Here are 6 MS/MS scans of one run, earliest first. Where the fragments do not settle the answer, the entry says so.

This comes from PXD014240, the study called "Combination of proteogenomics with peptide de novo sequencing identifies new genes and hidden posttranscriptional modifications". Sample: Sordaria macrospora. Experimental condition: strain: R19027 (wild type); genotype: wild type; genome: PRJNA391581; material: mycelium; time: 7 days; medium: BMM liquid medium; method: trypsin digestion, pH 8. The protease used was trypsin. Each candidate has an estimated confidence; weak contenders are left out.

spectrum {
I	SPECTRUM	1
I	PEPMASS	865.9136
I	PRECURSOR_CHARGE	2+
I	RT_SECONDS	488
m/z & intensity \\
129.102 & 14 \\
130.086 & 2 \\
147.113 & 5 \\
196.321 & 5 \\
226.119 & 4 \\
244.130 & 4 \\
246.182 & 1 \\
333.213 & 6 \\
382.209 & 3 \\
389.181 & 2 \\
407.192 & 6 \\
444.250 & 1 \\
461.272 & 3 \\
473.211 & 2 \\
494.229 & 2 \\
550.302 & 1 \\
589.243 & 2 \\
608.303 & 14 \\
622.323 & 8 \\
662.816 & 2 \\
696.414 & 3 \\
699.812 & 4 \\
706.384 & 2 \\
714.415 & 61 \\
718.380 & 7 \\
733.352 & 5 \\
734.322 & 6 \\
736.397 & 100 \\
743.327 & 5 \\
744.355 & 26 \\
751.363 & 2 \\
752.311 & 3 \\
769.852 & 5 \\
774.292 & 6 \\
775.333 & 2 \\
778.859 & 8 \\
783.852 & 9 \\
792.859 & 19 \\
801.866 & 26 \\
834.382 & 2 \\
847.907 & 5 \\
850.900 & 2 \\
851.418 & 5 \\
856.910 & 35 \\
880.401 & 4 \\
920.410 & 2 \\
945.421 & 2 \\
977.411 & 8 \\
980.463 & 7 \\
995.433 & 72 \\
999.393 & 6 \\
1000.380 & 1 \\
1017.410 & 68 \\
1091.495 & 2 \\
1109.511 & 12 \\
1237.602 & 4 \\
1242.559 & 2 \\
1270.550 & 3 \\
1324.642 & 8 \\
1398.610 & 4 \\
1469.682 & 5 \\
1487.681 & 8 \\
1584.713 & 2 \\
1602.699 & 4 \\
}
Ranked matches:
1) KDYSKEEDPGVQSVK and a sodium ion in place of a proton (+21.982 Da), position not fixed by the fragments (fairly high, 90%)
Peak identities: 1017.410 is b8, 714.415 is y7, 856.910 is precursor-H2O++, 744.355 is y13++, 801.866 is y14++, 792.859 is b14++, 129.102 is y1-H2O, 1109.511 is y10, 783.852 is b14-H2O++, 622.323 is b5, 1324.642 is y12, 1487.681 is y13, 980.463 is y9, 407.192 is b3, 734.322 is b6-NH3, 999.393 is b8-H2O, 333.213 is y3, 733.352 is b6-H2O, 851.418 is y8, 743.327 is b13++, 147.113 is y1, 1469.682 is y13-H2O, 1237.602 is y11, 244.130 is b2, 699.812 is b12++, 1398.610 is b12, 1602.699 is y14, 880.401 is b7, 226.119 is b2-H2O, 1270.550 is b11, 461.272 is y4, 382.209 is int PGVQ, 696.414 is y7-H2O, 751.363 is b6, 494.229 is b4, 1242.559 is a11, 834.382 is y8-NH3, 1584.713 is b14, 662.816 is y12++, 1091.495 is y10-H2O, 130.086 is y1-NH3, 389.181 is b3-H2O, 1000.380 is b8-NH3, 246.182 is y2, 444.250 is y4-NH3

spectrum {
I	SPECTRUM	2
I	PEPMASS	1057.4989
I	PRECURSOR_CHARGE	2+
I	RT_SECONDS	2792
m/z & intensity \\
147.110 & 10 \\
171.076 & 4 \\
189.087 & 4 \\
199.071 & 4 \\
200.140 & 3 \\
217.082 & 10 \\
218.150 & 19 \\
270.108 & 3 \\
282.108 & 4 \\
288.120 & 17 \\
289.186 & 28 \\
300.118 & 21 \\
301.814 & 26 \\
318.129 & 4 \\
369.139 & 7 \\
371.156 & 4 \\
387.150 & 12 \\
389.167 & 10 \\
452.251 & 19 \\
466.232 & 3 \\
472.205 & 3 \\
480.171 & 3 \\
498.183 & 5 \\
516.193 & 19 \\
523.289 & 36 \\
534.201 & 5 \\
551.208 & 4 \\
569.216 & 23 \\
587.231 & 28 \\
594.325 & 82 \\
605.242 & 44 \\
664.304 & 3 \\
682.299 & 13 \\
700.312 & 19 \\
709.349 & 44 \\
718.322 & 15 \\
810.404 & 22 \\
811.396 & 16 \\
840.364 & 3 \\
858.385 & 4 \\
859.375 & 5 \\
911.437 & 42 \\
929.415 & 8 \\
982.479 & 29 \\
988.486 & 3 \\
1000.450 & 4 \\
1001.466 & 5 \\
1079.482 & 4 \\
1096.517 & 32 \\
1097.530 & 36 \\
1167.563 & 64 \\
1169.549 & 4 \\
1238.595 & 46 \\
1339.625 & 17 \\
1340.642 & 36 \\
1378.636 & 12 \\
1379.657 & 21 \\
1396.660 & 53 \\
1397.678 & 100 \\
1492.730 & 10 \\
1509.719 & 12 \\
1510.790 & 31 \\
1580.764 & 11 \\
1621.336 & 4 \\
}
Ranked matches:
1) DTTSEALGTAANATTN[Deamidated]AAYAAK (high, 99%)
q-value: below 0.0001
Peak identities: 594.325 is y6, 1167.563 is y12, 1396.660 is y15, 1238.595 is y13, 605.242 is b6, 709.349 is y7, 911.437 is y9, 523.289 is y5, 1097.530 is y11 M+1, 1096.517 is y11, 982.479 is y10, 289.186 is y3, 587.231 is b6-H2O, 810.404 is y8, 1379.657 is y15-NH3, 300.118 is b3-H2O, 218.150 is y2, 452.251 is y4, 516.193 is b5-H2O, 700.312 is b7-H2O, 288.120 is int SEA, 1339.625 is y14, 718.322 is b7, 387.150 is b4-H2O, 1378.636 is y15-H2O, 1580.764 is y17, 389.167 is int TSEA, 1492.730 is y16-NH3, 217.082 is b2, 147.110 is y1, 929.415 is b10-H2O, 534.201 is b5, 1000.450 is b11-H2O, 189.087 is a2, 858.385 is b9-H2O, 318.129 is b3, 1079.482 is y11-NH3, 199.071 is b2-H2O, 270.108 is int SEA-H2O, 200.140 is y2-H2O

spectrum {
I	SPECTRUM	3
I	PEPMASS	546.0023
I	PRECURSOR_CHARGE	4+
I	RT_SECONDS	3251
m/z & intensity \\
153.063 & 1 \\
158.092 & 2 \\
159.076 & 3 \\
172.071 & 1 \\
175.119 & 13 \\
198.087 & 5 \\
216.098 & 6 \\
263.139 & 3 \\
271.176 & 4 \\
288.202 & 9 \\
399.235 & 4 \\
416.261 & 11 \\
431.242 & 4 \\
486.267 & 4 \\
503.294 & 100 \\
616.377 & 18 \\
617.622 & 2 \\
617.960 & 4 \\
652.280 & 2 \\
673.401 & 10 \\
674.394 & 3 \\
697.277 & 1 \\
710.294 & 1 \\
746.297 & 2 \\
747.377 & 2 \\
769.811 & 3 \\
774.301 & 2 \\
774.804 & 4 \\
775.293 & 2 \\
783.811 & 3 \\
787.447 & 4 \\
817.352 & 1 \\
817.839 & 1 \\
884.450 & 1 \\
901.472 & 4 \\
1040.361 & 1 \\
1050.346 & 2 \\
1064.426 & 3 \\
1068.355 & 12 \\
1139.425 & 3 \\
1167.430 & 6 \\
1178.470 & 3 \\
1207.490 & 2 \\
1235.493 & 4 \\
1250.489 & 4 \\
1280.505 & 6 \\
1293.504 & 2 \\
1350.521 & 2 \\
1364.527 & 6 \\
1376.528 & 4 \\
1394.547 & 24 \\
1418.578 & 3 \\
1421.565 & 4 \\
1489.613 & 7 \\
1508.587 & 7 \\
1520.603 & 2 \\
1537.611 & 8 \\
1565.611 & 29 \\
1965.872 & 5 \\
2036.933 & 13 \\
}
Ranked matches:
1) GSADGNEAQAEVLNNGLSQIR with a calcium ion in place of two protons (+37.947 Da) (unlocalised) (fairly high, 90%)
Peak identities: 503.294 is y4, 1565.611 is b16, 1394.547 is b14, 616.377 is y5, 2036.933 is y19, 175.119 is y1, 1068.355 is b11, 416.261 is y3, 673.401 is y6, 288.202 is y2, 1537.611 is a16, 1508.587 is b15, 1167.430 is b12, 216.098 is b3, 1280.505 is b13, 198.087 is b3-H2O, 787.447 is y7, 271.176 is y2-NH3, 399.235 is y3-NH3, 486.267 is y4-NH3, 1376.528 is b14-H2O, 1139.425 is a12, 159.076 is int SA, 158.092 is y1-NH3, 1050.346 is b11-H2O, 172.071 is int GN, 1040.361 is a11, 884.450 is y8-NH3

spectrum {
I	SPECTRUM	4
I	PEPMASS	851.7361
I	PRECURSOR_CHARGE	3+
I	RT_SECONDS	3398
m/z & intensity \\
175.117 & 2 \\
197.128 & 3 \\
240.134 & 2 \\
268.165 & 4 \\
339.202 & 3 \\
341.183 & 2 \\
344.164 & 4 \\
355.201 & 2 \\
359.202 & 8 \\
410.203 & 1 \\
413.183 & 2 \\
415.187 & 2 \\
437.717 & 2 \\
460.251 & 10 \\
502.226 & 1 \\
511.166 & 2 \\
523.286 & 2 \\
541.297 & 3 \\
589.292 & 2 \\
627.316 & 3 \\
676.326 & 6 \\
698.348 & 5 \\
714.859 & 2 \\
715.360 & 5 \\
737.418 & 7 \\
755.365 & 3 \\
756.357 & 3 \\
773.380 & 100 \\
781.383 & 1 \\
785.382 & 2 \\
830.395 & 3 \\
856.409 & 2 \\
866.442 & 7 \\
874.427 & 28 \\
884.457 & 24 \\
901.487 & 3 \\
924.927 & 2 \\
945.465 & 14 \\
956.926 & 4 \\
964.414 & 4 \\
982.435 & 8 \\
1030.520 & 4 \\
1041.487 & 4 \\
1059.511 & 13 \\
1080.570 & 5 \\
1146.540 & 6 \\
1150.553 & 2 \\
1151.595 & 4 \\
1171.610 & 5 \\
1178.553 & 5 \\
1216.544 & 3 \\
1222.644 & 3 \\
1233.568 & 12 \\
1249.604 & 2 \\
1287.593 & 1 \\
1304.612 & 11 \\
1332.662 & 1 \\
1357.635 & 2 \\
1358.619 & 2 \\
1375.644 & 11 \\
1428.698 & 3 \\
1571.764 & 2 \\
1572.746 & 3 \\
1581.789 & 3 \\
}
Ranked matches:
1) VSATLS[Phospho]PVM[Oxidation]PVAASSNATPSETPSR (medium, 75%)
2) VS[Phospho]ATLSPVM[Oxidation]PVAASSNATPSETPSR (very low, 10%)
3) VSAT[Phospho]LSPVM[Oxidation]PVAASSNATPSETPSR (very low, 5%)
Same sequence; the site is what is uncertain.
Peak identities (top candidate): 773.380 is y7, 874.427 is y8, 884.457 is b9-H3PO4, 945.465 is y9, 1059.511 is y10, 1233.568 is y12, 1304.612 is y13, 1375.644 is y14, 460.251 is y4, 359.202 is y3, 982.435 is b9, 737.418 is b8-H3PO4, 676.326 is y6, 1146.540 is y11, 1178.553 is b11, 1080.570 is b11-H3PO4, 268.165 is int PVA, 344.164 is int PVM[Oxidation], 1041.487 is y10-H2O, 964.414 is b9-H2O, 197.128 is int PV, 1222.644 is b13-H3PO4, 1581.789 is b17-H3PO4, 541.297 is b6-H3PO4, 1216.544 is y12-NH3, 339.202 is int PVAA, 756.357 is y7-NH3, 755.365 is y7-H2O, 1358.619 is y14-NH3, 589.292 is y5, 341.183 is b4-H2O, 240.134 is b3-H2O, 1571.764 is y16, 511.166 is int S[Phospho]PVM[Oxidation], 437.717 is y8++, 175.117 is y1, 856.409 is y8-H2O, 1150.553 is a11, 1357.635 is y14-H2O, 1249.604 is b12, 1287.593 is y13-NH3

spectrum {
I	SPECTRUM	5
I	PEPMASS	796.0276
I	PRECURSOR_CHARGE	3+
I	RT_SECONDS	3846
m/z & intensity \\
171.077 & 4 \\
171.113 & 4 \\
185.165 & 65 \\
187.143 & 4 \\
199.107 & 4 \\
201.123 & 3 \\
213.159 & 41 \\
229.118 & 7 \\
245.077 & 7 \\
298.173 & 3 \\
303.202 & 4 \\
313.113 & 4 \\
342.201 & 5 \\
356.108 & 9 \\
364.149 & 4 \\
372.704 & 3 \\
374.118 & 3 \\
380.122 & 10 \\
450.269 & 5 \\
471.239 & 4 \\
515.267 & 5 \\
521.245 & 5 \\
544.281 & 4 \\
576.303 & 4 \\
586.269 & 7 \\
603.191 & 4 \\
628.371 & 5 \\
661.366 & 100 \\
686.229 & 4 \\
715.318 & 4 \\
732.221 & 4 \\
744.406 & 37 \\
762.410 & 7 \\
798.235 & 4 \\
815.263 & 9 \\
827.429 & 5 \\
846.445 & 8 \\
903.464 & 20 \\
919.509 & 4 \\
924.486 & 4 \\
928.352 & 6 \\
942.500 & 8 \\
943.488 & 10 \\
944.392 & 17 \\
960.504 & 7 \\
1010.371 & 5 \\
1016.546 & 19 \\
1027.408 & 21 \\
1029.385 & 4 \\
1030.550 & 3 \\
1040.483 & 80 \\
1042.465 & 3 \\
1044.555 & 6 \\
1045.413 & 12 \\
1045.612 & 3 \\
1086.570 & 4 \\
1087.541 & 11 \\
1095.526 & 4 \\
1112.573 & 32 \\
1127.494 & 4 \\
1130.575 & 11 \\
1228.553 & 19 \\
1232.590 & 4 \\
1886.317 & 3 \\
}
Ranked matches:
1) LVEEDENDTITS[Phospho]PTTPNFGVK (medium, 70%)
2) LVEEDENDTITSPTT[Phospho]PNFGVK (very low, 25%)
Same sequence; the site is what is uncertain.
Peak identities (top candidate): 661.366 is y6, 185.165 is a2, 213.159 is b2, 744.406 is y7-H2O, 1027.408 is b9-H2O, 1228.553 is y11, 944.392 is b8, 1045.413 is b9, 1130.575 is y11-H3PO4, 943.488 is y9-NH3, 356.108 is int EED-H2O, 846.445 is y8-NH3, 942.500 is y9-H2O, 245.077 is int ED, 960.504 is y9, 586.269 is b5, 229.118 is int VE, 762.410 is y7, 450.269 is y4, 342.201 is b3, 515.267 is y10-H3PO4++, 171.113 is int PT-CO, 199.107 is int PT, 715.318 is b6, 303.202 is y3, 471.239 is b4, 1127.494 is y10, 201.123 is int VE-CO, 372.704 is y7-H2O++, 374.118 is int EED

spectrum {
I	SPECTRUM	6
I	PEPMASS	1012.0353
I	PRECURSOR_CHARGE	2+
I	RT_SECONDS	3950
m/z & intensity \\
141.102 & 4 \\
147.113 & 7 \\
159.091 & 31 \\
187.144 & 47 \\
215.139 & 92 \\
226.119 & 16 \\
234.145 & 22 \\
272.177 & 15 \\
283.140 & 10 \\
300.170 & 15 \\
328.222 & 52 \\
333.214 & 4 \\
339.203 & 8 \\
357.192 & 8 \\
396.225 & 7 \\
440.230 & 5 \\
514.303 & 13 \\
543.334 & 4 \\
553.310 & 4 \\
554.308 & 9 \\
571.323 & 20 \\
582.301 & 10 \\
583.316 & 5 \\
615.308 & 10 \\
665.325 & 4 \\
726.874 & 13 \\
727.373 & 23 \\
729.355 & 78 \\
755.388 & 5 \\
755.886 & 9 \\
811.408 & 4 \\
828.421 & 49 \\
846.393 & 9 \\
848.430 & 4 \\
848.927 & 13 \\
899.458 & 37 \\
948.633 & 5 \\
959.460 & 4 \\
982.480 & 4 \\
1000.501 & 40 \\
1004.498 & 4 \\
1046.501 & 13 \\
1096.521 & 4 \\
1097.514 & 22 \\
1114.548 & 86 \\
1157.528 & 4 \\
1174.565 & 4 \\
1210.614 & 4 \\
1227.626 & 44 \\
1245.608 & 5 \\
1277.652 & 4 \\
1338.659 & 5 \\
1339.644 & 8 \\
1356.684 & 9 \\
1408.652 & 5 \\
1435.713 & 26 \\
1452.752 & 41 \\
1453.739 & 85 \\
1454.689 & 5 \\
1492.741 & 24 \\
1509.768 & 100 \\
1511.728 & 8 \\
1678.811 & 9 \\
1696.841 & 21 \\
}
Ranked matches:
1) TILWGPQLNTAVNN[Ammonia-loss]GQVSK (low, 50%)
2) TILWGPQLNTAVN[Ammonia-loss]NGQVSK (very low, 10%)
3) TILWGPQLNTAVNNGQ[Ammonia-loss]VSK (very low, 10%)
4) other (very low, 30%)
Same sequence; the site is what is uncertain.
Peak identities (top candidate): 1509.768 is y15, 215.139 is b2, 1114.548 is y11, 729.355 is y7, 328.222 is b3, 828.421 is y8, 187.144 is a2, 1227.626 is y12, 1452.752 is y14, 1000.501 is y10, 899.458 is y9, 159.091 is immonium W, 1435.713 is y14-NH3, 1492.741 is y15-NH3, 234.145 is y2, 1097.514 is y11-NH3, 571.323 is b5, 226.119 is int PQ, 272.177 is int LW-CO, 300.170 is int LW, 514.303 is b4, 726.874 is y14++, 283.140 is int GPQ, 615.308 is y6, 1678.811 is y16-NH3, 357.192 is int LWG, 339.203 is int PQL, 147.113 is y1, 396.225 is int GPQL, 755.388 is y15++, 1338.659 is y13-NH3, 1210.614 is y12-NH3, 553.310 is b5-H2O, 333.214 is y3, 848.430 is y16++